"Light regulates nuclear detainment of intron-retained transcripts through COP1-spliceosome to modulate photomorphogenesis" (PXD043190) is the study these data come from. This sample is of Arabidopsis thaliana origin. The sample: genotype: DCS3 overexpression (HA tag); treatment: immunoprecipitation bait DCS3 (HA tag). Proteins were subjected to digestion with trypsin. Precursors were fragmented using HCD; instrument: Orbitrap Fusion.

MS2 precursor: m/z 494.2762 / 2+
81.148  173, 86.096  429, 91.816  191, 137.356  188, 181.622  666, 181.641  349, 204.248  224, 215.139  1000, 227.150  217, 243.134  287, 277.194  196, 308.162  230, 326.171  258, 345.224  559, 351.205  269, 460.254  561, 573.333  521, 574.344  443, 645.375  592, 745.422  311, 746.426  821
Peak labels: 86.10 -> imm L/I, 215.14 -> a2, 243.13 -> b2, 326.17 -> b3-H2O, 345.22 -> y3, 460.25 -> y4, 573.33 -> y5, 745.42 -> y7
Leading candidate: ELTALDLGR
ID confidence: firm
Alternatives: nothing close
PTMs: none
Error: -1.8 ppm
Protein's organism: Arabidopsis thaliana
Precursor neutral mass: 986.538 Da